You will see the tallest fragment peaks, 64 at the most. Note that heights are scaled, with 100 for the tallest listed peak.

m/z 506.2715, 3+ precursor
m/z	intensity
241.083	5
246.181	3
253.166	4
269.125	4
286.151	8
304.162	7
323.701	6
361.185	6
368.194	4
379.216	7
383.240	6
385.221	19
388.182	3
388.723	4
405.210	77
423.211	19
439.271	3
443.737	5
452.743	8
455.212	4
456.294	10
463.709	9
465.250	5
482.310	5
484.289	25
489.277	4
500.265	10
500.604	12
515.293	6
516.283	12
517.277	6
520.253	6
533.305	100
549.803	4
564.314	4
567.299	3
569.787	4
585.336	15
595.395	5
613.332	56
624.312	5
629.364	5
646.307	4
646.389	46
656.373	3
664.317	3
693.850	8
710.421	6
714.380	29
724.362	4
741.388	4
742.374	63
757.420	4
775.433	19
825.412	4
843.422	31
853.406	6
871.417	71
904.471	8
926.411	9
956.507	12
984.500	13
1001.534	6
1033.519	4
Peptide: LRDIDEELKTER
Assignment confidence: 45%
Alternative assignments: LRDIEDELKTER, probability 30%
These differ by one swap of neighbours.
Peaks accounted for, assuming the first:
  253.17 b2-NH3+
  286.15 y2-H2O+
  304.16 y2+
  323.70 y5++
  368.19 b3-NH3+
  379.22 y6-H2O++
  385.22 b3+
  388.18 y3-NH3+
  405.21 y3+
  443.74 y7-H2O++
  452.74 y7++
  500.27 precursor-H2O+++
  500.60 precursor-H2O+++ isotope
  515.29 y4-H2O+
  516.28 y4-NH3+
  533.31 y4+
  585.34 a5+
  613.33 b5+
  624.31 y10++
  629.36 y5-NH3+
  646.39 y5+
  693.85 y11-NH3++
  714.38 a6+
  724.36 b6-H2O+
  742.37 b6+
  757.42 y6-H2O+
  775.43 y6+
  843.42 a7+
  853.41 b7-H2O+
  871.42 b7+
  904.47 y7+
  956.51 a8+
  984.50 b8+

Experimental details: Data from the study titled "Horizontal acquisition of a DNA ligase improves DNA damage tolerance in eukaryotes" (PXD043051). The sample was taken from Adineta vaga. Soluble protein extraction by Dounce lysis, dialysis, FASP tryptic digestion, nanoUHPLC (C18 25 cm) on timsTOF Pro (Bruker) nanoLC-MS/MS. The sample: material: whole animal soluble protein extract. Proteins were digested with trypsin. Instrument used: timsTOF Pro.